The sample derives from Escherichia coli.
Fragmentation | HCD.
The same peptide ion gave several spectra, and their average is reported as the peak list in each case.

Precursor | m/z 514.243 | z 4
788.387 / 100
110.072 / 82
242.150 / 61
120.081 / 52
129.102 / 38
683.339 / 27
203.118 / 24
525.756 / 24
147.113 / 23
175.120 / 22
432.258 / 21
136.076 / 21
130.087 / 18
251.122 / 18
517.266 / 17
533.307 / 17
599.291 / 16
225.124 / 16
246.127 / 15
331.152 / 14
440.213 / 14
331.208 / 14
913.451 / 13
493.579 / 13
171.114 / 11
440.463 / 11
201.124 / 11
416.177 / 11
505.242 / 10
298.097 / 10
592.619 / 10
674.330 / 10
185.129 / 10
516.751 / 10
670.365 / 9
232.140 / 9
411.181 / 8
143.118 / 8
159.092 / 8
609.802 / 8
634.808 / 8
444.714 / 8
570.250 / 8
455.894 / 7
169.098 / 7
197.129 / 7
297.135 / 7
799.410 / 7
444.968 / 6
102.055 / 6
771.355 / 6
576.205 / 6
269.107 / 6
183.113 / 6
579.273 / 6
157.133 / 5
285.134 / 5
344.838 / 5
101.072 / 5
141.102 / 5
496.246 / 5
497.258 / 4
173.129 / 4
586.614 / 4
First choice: FMHC[Carbamidomethyl]LPAFHNEHTTVGR
Match confidence: very high, 99%
Cleavages seen: 15 of 16 | Order taken from the database: F1-M2
Fragment matches: [(102.055, "E immonium"), (110.072, "H immonium"), (120.081, "F immonium"), (141.102, "int(PA-CO)"), (169.098, "int(PA)"), (173.129, "int(TV-CO)"), (175.120, "y1"), (183.113, "int(TV-H2O)"), (201.124, "int(TV)"), (232.140, "y2"), (251.122, "a2"), (269.107, "int(MH)"), (285.134, "int(FH)"), (298.097, "int(HC[Carbamidomethyl])"), (331.208, "y3"), (411.181, "int(HC[Carbamidomethyl]L)"), (416.177, "b3"), (432.258, "y4"), (444.714, "y15(4+)"), (444.968, "y15(4+)+i"), (455.894, "y12(3+)"), (516.751, "y9-H2O(2+)"), (525.756, "y9(2+)"), (533.307, "y5"), (576.205, "b4"), (592.619, "y15(3+)"), (599.291, "y10(2+)"), (634.808, "y11(2+)"), (670.365, "y6"), (674.330, "y12-H2O(2+)"), (683.339, "y12(2+)"), (799.410, "y7"), (913.451, "y8")]